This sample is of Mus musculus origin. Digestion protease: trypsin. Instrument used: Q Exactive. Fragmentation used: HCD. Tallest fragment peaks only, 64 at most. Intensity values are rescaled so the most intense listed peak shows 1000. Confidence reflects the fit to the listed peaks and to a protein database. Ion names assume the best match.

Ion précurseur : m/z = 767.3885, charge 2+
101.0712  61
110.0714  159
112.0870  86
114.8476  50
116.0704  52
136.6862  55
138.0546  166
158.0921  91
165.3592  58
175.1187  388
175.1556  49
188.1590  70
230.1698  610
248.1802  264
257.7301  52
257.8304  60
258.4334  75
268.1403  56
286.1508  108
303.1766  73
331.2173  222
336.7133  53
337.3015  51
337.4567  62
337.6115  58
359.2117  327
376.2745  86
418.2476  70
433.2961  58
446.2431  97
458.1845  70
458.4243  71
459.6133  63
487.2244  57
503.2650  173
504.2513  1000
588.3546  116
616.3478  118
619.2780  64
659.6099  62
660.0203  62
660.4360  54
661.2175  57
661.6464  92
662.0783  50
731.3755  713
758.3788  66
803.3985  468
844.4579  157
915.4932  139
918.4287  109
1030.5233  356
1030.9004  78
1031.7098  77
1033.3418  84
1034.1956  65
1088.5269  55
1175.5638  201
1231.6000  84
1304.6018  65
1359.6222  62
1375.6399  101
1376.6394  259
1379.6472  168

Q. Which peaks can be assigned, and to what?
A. y(1) +R (175.1187) | y(2) +Q (303.1766) | y(4) +SN (504.2513) | y(5) +D (619.2780) | y(7) +LA (803.3985) | y(8) +D (918.4287) | y(10) +GI (1088.5269) | y(11) +S (1175.5638) | b(1) +[TMT6plex]-E (359.2117) | b(2) +S (446.2431) | b(3) +G (503.2650) | b(4) +I (616.3478) | b(5) +D (731.3755) | b(6) +L (844.4579) | b(7) +A (915.4932) | b(8) +D (1030.5233) | b(10) +SN (1231.6000) | y(1)-NH3 (158.0921) | y(2)-NH3 (286.1508) | y(4)-NH3 (487.2244) | a(1) (331.2173) | a(2) (418.2476) | a(4) (588.3546) | prec-H2O^2 (758.3788) | immonium Q (101.0712) | immonium R-NH3 (112.0870) | cleaved tag (230.1698)

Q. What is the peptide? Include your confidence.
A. [TMT6plex]-ESGIDLADSNQR, 99%

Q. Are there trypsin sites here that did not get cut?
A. Missed sites: 0.

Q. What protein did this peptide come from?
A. Vascular endothelial growth factor receptor 3 (Flt4, P35917), residues 721 to 732.

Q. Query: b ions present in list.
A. b1, b2, b3, b4, b5, b6, b7, b8 and b10.